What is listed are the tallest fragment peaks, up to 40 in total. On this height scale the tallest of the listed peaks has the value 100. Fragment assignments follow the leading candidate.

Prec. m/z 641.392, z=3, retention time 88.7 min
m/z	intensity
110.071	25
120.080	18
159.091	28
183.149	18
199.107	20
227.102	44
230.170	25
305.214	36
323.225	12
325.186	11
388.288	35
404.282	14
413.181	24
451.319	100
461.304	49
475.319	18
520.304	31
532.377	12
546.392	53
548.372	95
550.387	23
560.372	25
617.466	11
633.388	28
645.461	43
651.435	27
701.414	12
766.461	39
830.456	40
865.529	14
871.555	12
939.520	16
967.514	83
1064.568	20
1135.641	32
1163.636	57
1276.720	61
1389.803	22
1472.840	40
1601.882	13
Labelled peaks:
451.319  y1+ +K(tmtpro)
550.387  y2+ +V
651.435  y3+ +T
766.461  y4+ +D
865.529  y5+ +V
546.392  b2+ +LK(tmtpro)
645.461  b3+ +V
871.555  b5+ +PE
532.377  y2-H2O+
617.466  a3+
413.181  int(PEW)
159.091  imm W
305.214  cleaved tag
Putative IDs: {"LK(tmtpro)VPEWVDTVK(tmtpro)": "almost certain, 99%"}
Modifications: a TMTpro tag on K2 and a TMTpro tag on K11; Formula: C78[13C]14H150N16[15N]4O23; Organism: Mus musculus; Precursor neutral mass: 1921.154 Da; Residues whose order the peaks leave open: L1-K2, P4-E5

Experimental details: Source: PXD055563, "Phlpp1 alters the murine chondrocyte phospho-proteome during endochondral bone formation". Taxon: Mus musculus. Recorded for this sample: material: chondrocytes; extract: total protein (unenriched); fraction: 09. Proteins were digested with trypsin. The instrument in this experiment was Orbitrap Fusion Lumos.